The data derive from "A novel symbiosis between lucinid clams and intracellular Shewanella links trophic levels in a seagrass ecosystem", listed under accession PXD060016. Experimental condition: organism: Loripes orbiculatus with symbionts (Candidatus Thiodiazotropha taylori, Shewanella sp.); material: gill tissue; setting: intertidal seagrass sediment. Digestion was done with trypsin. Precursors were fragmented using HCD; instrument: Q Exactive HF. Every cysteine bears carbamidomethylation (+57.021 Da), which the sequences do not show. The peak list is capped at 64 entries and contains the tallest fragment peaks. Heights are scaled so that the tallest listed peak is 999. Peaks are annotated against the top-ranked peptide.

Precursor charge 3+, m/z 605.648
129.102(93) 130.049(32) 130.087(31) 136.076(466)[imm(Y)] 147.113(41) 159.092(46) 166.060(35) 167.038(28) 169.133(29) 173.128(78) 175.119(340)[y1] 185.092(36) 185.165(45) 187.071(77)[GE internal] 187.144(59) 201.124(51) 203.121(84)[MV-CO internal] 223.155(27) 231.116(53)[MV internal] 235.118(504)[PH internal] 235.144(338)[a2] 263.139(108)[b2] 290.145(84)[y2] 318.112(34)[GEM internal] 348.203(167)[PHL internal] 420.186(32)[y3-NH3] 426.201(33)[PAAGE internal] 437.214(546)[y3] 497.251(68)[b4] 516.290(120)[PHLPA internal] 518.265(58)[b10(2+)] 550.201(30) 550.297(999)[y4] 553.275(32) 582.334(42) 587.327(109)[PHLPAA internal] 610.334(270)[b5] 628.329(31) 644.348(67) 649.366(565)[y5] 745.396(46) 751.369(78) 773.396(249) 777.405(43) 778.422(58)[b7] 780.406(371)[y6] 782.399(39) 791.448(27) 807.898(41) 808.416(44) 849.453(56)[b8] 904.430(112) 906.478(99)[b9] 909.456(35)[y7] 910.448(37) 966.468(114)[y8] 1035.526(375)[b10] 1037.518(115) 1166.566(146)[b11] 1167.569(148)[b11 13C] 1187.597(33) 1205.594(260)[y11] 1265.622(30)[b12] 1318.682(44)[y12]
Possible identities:
- YVPHLPAAGEMVLFDR (99%)
PTMs: none
Formula: C84H127N21O22S
Bonds covered: 12 of 15
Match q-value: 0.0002